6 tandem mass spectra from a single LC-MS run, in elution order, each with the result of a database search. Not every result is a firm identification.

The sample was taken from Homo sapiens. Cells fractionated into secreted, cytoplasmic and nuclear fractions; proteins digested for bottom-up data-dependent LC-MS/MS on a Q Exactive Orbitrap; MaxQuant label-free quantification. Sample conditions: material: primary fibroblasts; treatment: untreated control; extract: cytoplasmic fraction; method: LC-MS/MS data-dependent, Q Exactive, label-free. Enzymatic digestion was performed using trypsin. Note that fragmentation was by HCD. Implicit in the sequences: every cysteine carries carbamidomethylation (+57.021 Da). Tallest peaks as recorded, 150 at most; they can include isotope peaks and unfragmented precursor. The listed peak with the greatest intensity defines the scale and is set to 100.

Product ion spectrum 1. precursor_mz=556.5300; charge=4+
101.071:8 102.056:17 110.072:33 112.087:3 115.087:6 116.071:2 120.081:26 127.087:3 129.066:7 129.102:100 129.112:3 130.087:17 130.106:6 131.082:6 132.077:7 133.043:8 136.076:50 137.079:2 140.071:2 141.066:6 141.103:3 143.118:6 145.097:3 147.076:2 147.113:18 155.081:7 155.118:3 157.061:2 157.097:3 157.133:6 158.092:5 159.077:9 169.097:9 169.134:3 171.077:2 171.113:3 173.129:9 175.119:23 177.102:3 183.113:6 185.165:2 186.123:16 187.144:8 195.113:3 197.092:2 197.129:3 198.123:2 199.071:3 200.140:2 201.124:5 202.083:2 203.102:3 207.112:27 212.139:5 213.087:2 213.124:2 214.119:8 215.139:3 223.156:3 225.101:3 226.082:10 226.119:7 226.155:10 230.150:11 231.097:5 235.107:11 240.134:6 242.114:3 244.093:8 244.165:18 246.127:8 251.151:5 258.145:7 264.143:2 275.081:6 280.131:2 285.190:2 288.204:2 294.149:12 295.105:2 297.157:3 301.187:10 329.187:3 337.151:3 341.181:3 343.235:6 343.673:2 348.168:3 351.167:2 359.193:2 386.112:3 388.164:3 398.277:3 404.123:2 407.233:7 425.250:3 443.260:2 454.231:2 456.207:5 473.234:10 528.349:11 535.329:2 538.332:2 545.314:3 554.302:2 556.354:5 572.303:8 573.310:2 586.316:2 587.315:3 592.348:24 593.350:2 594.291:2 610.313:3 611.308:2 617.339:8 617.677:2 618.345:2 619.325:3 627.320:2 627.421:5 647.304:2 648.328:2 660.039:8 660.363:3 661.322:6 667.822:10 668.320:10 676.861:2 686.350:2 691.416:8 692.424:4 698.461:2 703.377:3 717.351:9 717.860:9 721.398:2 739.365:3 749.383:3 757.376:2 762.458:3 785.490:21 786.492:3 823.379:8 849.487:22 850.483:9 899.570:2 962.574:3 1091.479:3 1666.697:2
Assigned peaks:
m/z 102.056: immonium E
m/z 129.102: y1-H2O
m/z 130.087: y1-NH3
m/z 130.106: y1-H2O isotope
m/z 133.043: immonium C(cam)
m/z 147.113: y1
m/z 198.123: y5³⁺
m/z 212.139: b2-H2O
m/z 213.124: b2-NH3
m/z 230.150: b2
m/z 294.149: y2
m/z 341.181: b3-H2O
m/z 343.235: y3-CH4SO
m/z 343.673: b6²⁺
m/z 359.193: b3
m/z 407.233: y3
m/z 425.250: y8²⁺
m/z 456.207: b4-NH3
m/z 473.234: b4
m/z 528.349: y5-CH4SO
m/z 535.329: y4
m/z 572.303: b5
m/z 573.310: b5 isotope
m/z 592.348: y5
m/z 593.350: y5 isotope
m/z 610.313: y11-NH3²⁺
m/z 627.421: y6-CH4SO
m/z 686.350: b6
m/z 691.416: y6
m/z 692.424: y6 isotope
m/z 698.461: y7-CH4SO
m/z 757.376: b7
m/z 762.458: y7
m/z 785.490: y8-CH4SO
m/z 786.492: y8-CH4SO isotope
m/z 849.487: y8
m/z 850.483: y8 isotope
m/z 962.574: y9
Candidate: TKENVNATENCISAVGKIM[Oxidation]K
Confidence: 0.90
Runners-up: none in contention
Explained intensity: 37%
From protein: Importin-5 (IPO5, O00410)
Location: 962-981
Measured neutral mass: 2222.091 Da
Order not shown by the fragments: T1-K2, T8-C11

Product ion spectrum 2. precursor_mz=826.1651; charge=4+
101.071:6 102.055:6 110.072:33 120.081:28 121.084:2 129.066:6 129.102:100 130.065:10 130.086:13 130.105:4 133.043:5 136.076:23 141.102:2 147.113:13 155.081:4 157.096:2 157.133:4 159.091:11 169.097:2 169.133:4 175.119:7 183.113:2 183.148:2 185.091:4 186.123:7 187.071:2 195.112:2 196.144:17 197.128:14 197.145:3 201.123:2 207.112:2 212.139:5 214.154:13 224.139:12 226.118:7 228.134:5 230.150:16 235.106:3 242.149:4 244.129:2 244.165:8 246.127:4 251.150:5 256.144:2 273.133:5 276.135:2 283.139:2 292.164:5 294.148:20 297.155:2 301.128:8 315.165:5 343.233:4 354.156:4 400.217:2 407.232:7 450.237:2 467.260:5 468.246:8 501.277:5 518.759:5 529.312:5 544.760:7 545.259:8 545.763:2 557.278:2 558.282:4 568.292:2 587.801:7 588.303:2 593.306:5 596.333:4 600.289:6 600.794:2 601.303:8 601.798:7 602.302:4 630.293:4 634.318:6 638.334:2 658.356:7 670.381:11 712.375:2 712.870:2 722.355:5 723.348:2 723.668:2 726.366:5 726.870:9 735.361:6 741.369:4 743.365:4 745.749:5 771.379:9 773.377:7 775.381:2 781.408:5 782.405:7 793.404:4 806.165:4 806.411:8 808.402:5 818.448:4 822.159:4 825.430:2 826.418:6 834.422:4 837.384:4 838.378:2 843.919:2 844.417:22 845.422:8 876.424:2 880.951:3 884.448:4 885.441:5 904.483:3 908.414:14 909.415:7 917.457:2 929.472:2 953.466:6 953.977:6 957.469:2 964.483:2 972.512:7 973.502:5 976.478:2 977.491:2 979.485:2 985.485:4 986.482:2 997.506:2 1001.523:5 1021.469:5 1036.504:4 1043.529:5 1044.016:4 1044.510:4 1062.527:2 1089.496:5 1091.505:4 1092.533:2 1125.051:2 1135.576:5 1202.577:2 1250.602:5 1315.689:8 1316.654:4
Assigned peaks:
m/z 101.071: a1
m/z 102.055: immonium E
m/z 110.072: immonium H
m/z 120.081: immonium F
m/z 121.084: immonium F isotope
m/z 129.066: internal-AG
m/z 129.102: y1-H2O
m/z 130.086: y1-NH3
m/z 130.105: y1-H2O isotope
m/z 133.043: immonium C(cam)
m/z 136.076: immonium Y
m/z 147.113: y1
m/z 159.091: immonium W
m/z 186.123: internal-GK
m/z 187.071: internal-AD
m/z 207.112: internal-YA-CO
m/z 214.154: a2
m/z 224.139: b2-H2O
m/z 230.150: y2-CH4SO
m/z 235.106: internal-YA
m/z 242.149: b2
m/z 244.129: internal-KD
m/z 251.150: internal-IH
m/z 273.133: internal-HY-CO
m/z 276.135: y2-H2O
m/z 292.164: internal-YK
m/z 294.148: y2
m/z 297.155: y4²⁺
m/z 301.128: internal-HY
m/z 315.165: internal-DKA
m/z 343.233: y3-CH4SO
m/z 400.217: b7²⁺
m/z 407.232: y3
m/z 467.260: b4-H2O
m/z 468.246: b4-NH3
m/z 518.759: y8²⁺
m/z 529.312: y4-CH4SO
m/z 544.760: b9-H2O²⁺
m/z 545.259: b9-NH3²⁺
m/z 545.763: b9-NH3²⁺ isotope
m/z 557.278: y14³⁺
m/z 568.292: y9-CH4SO²⁺
m/z 593.306: y4
m/z 596.333: b5-NH3
m/z 600.289: y9²⁺
m/z 600.794: y9²⁺ isotope
m/z 601.303: b10-H2O²⁺
m/z 658.356: y5-CH4SO
m/z 722.355: y5
m/z 726.366: b12-H2O²⁺
m/z 726.870: b12-NH3²⁺
m/z 771.379: y12²⁺
m/z 773.377: y6-CH4SO
m/z 781.408: b7-H2O
m/z 782.405: b7-NH3
m/z 808.402: b13-NH3²⁺
m/z 837.384: y6
m/z 843.919: b14-NH3²⁺
m/z 844.417: y7-CH4SO
m/z 845.422: y7-CH4SO isotope
m/z 880.951: b15²⁺
m/z 908.414: y7
m/z 909.415: y7 isotope
m/z 929.472: b8-NH3
m/z 972.512: y8-CH4SO
m/z 976.478: y16-H2O²⁺
m/z 985.485: y16²⁺
m/z 1036.504: y8
m/z 1043.529: b18-NH3²⁺
m/z 1089.496: b9-NH3
m/z 1125.051: b19-NH3²⁺
m/z 1135.576: y9-CH4SO
m/z 1202.577: b10-NH3
m/z 1250.602: y10-CH4SO
m/z 1315.689: b11-NH3
Candidate: QLKDKADFCIIHYAGKVDYKADEWLM[Oxidation]K
Confidence: 0.90
Runners-up: none in contention
Explained intensity: 66%
Measured neutral mass: 3300.631 Da
Order not shown by the fragments: Q1-L2, K3-D7, F8-I11, H12-Y13, A14-G15, K16-D18

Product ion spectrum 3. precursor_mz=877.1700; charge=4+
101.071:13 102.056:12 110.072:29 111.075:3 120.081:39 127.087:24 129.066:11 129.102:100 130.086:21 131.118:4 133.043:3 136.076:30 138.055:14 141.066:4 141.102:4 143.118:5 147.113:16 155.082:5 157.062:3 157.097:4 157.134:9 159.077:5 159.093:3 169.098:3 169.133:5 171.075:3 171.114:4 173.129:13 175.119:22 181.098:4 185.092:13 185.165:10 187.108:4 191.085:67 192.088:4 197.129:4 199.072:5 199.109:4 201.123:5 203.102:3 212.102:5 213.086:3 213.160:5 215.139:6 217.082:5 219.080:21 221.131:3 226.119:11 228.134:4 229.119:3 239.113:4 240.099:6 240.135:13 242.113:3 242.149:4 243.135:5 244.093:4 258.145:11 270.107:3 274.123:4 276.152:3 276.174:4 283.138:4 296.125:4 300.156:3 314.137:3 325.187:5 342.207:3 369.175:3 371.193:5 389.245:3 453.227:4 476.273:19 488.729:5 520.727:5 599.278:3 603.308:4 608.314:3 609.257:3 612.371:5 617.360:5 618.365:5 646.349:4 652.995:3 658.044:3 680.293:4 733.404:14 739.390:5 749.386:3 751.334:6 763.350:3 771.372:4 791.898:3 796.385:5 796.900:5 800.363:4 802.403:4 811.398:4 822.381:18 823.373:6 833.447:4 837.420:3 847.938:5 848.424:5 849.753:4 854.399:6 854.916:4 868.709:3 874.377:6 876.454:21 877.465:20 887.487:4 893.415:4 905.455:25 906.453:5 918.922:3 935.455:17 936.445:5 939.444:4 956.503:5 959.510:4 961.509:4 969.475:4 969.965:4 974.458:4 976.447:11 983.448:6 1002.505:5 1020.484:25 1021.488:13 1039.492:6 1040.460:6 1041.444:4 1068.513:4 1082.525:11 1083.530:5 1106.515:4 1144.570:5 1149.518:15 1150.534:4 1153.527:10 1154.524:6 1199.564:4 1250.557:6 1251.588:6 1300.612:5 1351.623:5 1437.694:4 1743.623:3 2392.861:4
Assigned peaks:
m/z 102.056: immonium E
m/z 110.072: immonium H
m/z 111.075: immonium H isotope
m/z 120.081: immonium F
m/z 129.102: y1-H2O
m/z 130.086: y1-NH3
m/z 147.113: y1
m/z 155.082: b2-CH4SO
m/z 191.085: a2
m/z 192.088: a2 isotope
m/z 219.080: b2
m/z 242.149: internal-GAL
m/z 244.093: internal-GAD
m/z 258.145: y2-H2O
m/z 276.152: y2
m/z 296.125: internal-PSE-H2O
m/z 300.156: internal-LEG
m/z 314.137: internal-PSE
m/z 371.193: internal-LEGA
m/z 389.245: y3
m/z 453.227: y8²⁺
m/z 476.273: y4
m/z 520.727: b11²⁺
m/z 733.404: y6
m/z 848.424: y7
m/z 854.399: y16²⁺
m/z 905.455: y8
m/z 906.453: y8 isotope
m/z 956.503: b19²⁺
m/z 976.447: b11-CH4SO
m/z 1020.484: y9
m/z 1021.488: y9 isotope
m/z 1039.492: y20²⁺
m/z 1040.460: b11
m/z 1149.518: y10
m/z 1153.527: b12
m/z 1154.524: b12 isotope
m/z 1250.557: y11
m/z 1300.612: b13
m/z 1351.623: y12
Candidate: M[Oxidation]APSETHGAAAIFKLEGALGADTTEDGDEKSLEK
Confidence: 0.90
Runners-up: none in contention
Explained intensity: 46%
From protein: Myoferlin (MYOF, Q9NZM1)
Location: 1080-1113
Measured neutral mass: 3504.651 Da
Order not shown by the fragments: M1-A2, P3-A11, L15-A18, G20-D22, E29-K30

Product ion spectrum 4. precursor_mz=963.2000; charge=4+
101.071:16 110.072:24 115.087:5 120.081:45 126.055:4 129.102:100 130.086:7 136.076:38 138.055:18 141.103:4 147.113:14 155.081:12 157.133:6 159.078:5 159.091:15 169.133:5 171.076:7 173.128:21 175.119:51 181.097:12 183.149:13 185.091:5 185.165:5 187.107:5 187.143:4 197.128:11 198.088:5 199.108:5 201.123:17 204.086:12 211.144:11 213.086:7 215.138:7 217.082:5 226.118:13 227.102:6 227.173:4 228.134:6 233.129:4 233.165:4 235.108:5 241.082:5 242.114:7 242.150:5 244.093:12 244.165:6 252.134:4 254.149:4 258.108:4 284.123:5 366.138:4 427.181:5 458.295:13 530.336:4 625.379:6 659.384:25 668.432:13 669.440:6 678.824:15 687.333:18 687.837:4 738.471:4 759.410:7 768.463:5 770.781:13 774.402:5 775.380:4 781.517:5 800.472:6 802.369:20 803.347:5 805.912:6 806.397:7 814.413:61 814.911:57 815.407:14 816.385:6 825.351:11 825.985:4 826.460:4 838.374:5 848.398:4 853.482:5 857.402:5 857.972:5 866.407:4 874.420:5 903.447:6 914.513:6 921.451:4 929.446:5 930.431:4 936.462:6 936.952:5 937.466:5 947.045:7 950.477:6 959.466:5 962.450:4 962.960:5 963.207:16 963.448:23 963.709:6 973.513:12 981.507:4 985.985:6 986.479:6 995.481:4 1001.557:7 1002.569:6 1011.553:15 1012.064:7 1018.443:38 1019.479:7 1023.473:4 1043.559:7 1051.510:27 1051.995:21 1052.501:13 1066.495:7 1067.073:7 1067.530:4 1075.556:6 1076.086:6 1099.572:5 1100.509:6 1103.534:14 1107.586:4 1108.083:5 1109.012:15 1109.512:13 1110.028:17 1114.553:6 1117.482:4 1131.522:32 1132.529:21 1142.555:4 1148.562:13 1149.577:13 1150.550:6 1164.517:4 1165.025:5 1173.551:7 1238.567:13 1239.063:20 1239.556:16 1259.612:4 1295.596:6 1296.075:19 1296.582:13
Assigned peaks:
m/z 101.071: immonium Q
m/z 136.076: immonium Y
m/z 175.119: y1
m/z 530.336: y4
m/z 659.384: y5
m/z 678.824: b12-H2O²⁺
m/z 687.333: b6
m/z 774.402: y6
m/z 802.369: b7
m/z 805.912: y12-NH3²⁺
m/z 814.413: y12²⁺
m/z 814.911: y12²⁺ isotope
m/z 815.407: y12²⁺ 2nd isotope
m/z 903.447: y7
m/z 936.462: y14²⁺
m/z 985.985: y15²⁺
m/z 986.479: y15²⁺ isotope
m/z 1018.443: b9
m/z 1051.510: y16²⁺
m/z 1100.509: y17-NH3²⁺
m/z 1103.534: a10
m/z 1109.012: y17²⁺
m/z 1109.512: y17²⁺ isotope
m/z 1131.522: b10
m/z 1132.529: b10 isotope
m/z 1164.517: y18-NH3²⁺
m/z 1165.025: y18-NH3²⁺ isotope
m/z 1238.567: y19²⁺
m/z 1239.063: y19²⁺ isotope
m/z 1239.556: y19²⁺ 2nd isotope
m/z 1259.612: b11
m/z 1296.075: y20²⁺
m/z 1296.582: y20²⁺ isotope
Candidate: SDQSRLDSELKN[Deamidated]MQDMVEDYRNKYEDEINKR
Confidence: 0.50
Runners-up: SDQSRLDSELKNMQDMVEDYRNKYEDEINKR with an M+1 precursor, 0.40; SDQSRLDSELKNMQ[Deamidated]DMVEDYRNKYEDEINKR, 0.10
From protein: Keratin, type II cytoskeletal 1 (KRT1, P04264)
Location: 247-277
Measured neutral mass: 3848.771 Da

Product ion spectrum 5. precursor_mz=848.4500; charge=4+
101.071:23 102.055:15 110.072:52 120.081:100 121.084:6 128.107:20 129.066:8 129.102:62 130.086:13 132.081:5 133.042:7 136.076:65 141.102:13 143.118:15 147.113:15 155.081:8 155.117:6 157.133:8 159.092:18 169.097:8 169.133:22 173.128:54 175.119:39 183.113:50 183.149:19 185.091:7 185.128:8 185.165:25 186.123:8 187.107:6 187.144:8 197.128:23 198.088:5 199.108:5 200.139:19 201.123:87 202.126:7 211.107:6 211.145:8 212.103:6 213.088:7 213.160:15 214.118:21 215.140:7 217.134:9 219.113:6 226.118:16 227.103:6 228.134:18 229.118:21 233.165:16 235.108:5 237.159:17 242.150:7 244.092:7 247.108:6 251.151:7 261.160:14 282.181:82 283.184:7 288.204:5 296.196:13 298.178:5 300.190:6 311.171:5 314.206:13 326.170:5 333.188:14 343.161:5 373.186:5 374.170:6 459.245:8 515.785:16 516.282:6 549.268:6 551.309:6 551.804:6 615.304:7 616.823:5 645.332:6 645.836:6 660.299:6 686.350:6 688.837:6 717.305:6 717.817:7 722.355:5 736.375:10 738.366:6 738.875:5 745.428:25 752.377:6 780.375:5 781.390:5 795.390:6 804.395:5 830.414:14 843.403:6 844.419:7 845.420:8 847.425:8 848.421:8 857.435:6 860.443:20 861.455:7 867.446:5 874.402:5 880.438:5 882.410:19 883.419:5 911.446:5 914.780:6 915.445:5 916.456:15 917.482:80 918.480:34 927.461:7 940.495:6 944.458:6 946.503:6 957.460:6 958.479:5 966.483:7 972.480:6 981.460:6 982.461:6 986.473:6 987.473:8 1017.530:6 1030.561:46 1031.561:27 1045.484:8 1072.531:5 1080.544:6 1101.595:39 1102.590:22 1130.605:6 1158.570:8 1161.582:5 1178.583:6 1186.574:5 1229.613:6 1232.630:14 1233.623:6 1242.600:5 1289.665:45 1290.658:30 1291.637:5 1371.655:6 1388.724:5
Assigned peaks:
m/z 101.071: immonium Q
m/z 102.055: immonium E
m/z 120.081: immonium F
m/z 121.084: immonium F isotope
m/z 129.066: internal-AG
m/z 157.133: internal-AL-CO
m/z 169.097: internal-VS-H2O
m/z 173.128: a2
m/z 175.119: y1
m/z 183.113: b2-H2O
m/z 185.091: internal-SP
m/z 185.128: internal-AL
m/z 185.165: internal-VL-CO
m/z 186.123: internal-VN-CO
m/z 187.107: internal-VS
m/z 200.139: internal-NI-CO
m/z 201.123: b2
m/z 202.126: b2 isotope
m/z 211.107: internal-EV-H2O
m/z 213.160: internal-VL
m/z 214.118: internal-VN
m/z 219.113: internal-FA
m/z 228.134: internal-NI
m/z 229.118: internal-EV
m/z 233.165: internal-LF-CO
m/z 242.150: internal-ALG
m/z 244.092: internal-GDA
m/z 261.160: internal-LF
m/z 282.181: b3-H2O
m/z 283.184: b3-H2O isotope
m/z 296.196: internal-TVL-H2O
m/z 300.190: b3
m/z 314.206: internal-TVL
m/z 333.188: y3
m/z 343.161: internal-EVN
m/z 374.170: internal-PFE
m/z 459.245: y9²⁺
m/z 515.785: y10²⁺
m/z 516.282: y10²⁺ isotope
m/z 551.309: y11²⁺
m/z 616.823: y12²⁺
m/z 645.332: y13²⁺
m/z 645.836: y13²⁺ isotope
m/z 686.350: y14-NH3²⁺
m/z 745.428: y7
m/z 857.435: y17-NH3²⁺
m/z 860.443: y8
m/z 917.482: y9
m/z 918.480: y9 isotope
m/z 1030.561: y10
m/z 1031.561: y10 isotope
m/z 1101.595: y11
m/z 1102.590: y11 isotope
m/z 1232.630: y12
m/z 1289.665: y13
m/z 1290.658: y13 isotope
m/z 1388.724: y14
Candidate: VTVLFAGQNIERSPFEVNVGMALGDANKVSAR with an M+1 precursor
Confidence: 0.85
Runners-up: none in contention
Explained intensity: 58%
From protein: Filamin-C (FLNC, Q14315)
Location: 350-381
Measured neutral mass: 3389.771 Da (M+1 peak)
Order not shown by the fragments: V1-T2, L4-N18, A26-V29, S30-A31

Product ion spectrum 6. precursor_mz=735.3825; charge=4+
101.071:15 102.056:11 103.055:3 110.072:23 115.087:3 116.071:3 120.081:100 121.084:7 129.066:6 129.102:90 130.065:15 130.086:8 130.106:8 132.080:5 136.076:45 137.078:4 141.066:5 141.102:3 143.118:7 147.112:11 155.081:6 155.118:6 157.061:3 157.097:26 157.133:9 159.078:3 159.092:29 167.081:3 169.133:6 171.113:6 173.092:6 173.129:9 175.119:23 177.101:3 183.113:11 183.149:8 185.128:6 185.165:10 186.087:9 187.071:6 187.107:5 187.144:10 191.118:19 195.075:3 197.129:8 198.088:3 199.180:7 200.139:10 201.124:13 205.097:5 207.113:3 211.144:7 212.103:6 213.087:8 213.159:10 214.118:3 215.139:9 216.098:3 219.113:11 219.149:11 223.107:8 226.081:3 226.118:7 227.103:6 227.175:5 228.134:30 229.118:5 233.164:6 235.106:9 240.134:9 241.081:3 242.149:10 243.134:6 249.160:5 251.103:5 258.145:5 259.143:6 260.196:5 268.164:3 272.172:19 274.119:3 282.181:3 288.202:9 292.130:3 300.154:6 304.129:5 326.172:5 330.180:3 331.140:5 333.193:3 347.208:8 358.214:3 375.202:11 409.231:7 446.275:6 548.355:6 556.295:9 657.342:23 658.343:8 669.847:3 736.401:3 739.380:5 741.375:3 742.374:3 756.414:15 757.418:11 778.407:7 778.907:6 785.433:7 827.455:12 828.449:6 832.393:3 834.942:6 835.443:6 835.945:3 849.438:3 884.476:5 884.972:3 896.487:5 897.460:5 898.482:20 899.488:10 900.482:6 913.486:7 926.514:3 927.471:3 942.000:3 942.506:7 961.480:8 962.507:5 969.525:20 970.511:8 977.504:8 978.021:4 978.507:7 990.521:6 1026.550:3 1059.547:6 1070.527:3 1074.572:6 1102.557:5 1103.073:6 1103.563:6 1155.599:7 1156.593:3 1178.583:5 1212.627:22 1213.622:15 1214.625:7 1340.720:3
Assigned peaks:
m/z 110.072: immonium H
m/z 120.081: immonium F
m/z 121.084: immonium F isotope
m/z 129.102: a2
m/z 130.106: a2 isotope
m/z 136.076: immonium Y
m/z 137.078: immonium Y isotope
m/z 143.118: internal-VA-CO
m/z 157.097: b2
m/z 159.092: immonium W
m/z 171.113: internal-VA
m/z 173.129: internal-VT-CO
m/z 175.119: y1
m/z 177.101: internal-GF-CO
m/z 183.113: internal-VT-H2O
m/z 185.165: internal-VL-CO
m/z 187.071: internal-AD
m/z 191.118: internal-AF-CO
m/z 198.088: internal-GSA-H2O
m/z 200.139: a3
m/z 201.124: internal-VT
m/z 205.097: internal-GF
m/z 207.113: internal-FS-CO
m/z 213.159: internal-VL
m/z 214.118: internal-VGG
m/z 216.098: internal-GSA
m/z 219.113: internal-AF
m/z 223.107: internal-SY-CO
m/z 228.134: b3
m/z 235.106: internal-FS
m/z 240.134: internal-LGS-H2O
m/z 242.149: internal-AAV
m/z 251.103: internal-SY
m/z 258.145: internal-LGS
m/z 272.172: y2
m/z 274.119: internal-GFS-H2O
m/z 292.130: internal-GFS
m/z 347.208: a4
m/z 375.202: b4
m/z 409.231: y3
m/z 556.295: y4
m/z 657.342: y5
m/z 658.343: y5 isotope
m/z 739.380: y6-NH3
m/z 741.375: y14-NH3²⁺
m/z 756.414: y6
m/z 757.418: y6 isotope
m/z 778.407: y15²⁺
m/z 778.907: y15²⁺ isotope
m/z 827.455: y7
m/z 834.942: y16²⁺
m/z 835.443: y16²⁺ isotope
m/z 835.945: y16²⁺ 2nd isotope
m/z 884.476: y17²⁺
m/z 884.972: y17²⁺ isotope
m/z 898.482: y8
m/z 899.488: y8 isotope
m/z 942.000: y18²⁺
m/z 969.525: y9
m/z 977.504: y19²⁺
m/z 1102.557: y21²⁺
m/z 1155.599: y10
m/z 1156.593: y10 isotope
m/z 1212.627: y11
m/z 1213.622: y11 isotope
m/z 1214.625: y11 2nd isotope
m/z 1340.720: y12
Candidate: GVAFVGGFSYADVLGSAKGWAAAVTFHPR
Confidence: 0.99
Runners-up: none in contention
Explained intensity: 64%
From protein: Phosphoribosylformylglycinamidine synthase (PFAS, O15067)
Location: 1110-1138
Measured neutral mass: 2937.501 Da
Order not shown by the fragments: G1-V2, V5-F8, S9-Y10, G15-A17